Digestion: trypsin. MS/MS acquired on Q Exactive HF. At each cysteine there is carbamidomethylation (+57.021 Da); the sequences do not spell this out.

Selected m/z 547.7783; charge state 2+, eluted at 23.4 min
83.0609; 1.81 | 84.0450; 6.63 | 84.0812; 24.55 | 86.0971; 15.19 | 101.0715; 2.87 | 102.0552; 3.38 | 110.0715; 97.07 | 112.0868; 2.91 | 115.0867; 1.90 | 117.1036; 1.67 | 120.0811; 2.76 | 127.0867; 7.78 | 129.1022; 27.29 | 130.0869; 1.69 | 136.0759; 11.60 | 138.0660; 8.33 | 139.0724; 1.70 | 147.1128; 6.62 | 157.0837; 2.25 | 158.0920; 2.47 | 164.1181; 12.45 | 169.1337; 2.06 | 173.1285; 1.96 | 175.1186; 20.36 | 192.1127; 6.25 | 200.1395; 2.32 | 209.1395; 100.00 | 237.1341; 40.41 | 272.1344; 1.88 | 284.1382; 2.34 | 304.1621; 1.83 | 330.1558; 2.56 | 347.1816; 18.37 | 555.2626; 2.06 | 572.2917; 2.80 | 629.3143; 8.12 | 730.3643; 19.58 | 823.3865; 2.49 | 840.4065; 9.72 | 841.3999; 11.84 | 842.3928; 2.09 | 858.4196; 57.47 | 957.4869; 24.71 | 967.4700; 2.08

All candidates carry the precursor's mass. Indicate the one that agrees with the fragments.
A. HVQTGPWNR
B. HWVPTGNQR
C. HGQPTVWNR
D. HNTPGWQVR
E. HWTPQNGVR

Option A. The b and y ion matches total 7 for A, 2 for B, 2 for C, 2 for D and 2 for E.

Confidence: 0.99
Fragment assignments:
175.1186	y1
572.2917	y4
629.3143	y5
730.3643	y6
858.4196	y7
957.4869	y8
237.1341	b2
158.0920	y1-NH3
272.1344	y2-NH3
555.2626	y4-NH3
840.4065	y7-H2O
841.3999	y7-NH3
347.1816	b3-H2O
209.1395	a2
284.1382	internal PW
84.0450	Q-NH3 immonium
101.0715	Q immonium
110.0715	H immonium
112.0868	R-NH3 immonium